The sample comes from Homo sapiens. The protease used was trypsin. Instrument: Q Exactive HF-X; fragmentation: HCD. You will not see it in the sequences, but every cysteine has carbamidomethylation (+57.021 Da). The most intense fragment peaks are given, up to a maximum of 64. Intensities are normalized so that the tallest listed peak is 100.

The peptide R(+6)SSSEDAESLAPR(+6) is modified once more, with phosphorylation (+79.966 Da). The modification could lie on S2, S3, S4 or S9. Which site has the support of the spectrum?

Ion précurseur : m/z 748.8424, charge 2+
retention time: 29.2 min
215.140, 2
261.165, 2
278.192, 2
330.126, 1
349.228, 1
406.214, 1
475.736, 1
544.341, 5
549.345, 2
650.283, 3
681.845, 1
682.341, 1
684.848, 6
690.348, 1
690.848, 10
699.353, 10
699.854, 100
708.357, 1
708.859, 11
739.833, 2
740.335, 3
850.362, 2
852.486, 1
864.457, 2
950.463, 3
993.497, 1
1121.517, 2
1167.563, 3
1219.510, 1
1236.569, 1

S2, not S3, is consistent with b2 at 330.126 and y11 at 1167.563. It is S2, and not S4, that fits b2 at 330.126 and y11 at 1167.563. Ion(s) y5 at 549.345, y8 at 864.457 and y11 at 1167.563: match for S2, no match for S9. So it is S2: R(+6)S(ph)SSEDAESLAPR(+6).

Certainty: fairly high
Peak assignments: 278.192 y2 | 349.228 y3 | 549.345 y5 | 864.457 y8 | 993.497 y9 | 1167.563 y11 | 330.126 b2 | 1219.510 b11 | 261.165 y2-NH3 | 1236.569 y12-H3PO4 | 406.214 b4-H3PO4 | 650.283 b6-H3PO4 | 850.362 b8-H3PO4 | 1121.517 b11-H3PO4 | 699.854 parent-H3PO4²⁺ | 739.833 parent-H2O²⁺ | 740.335 parent-NH3²⁺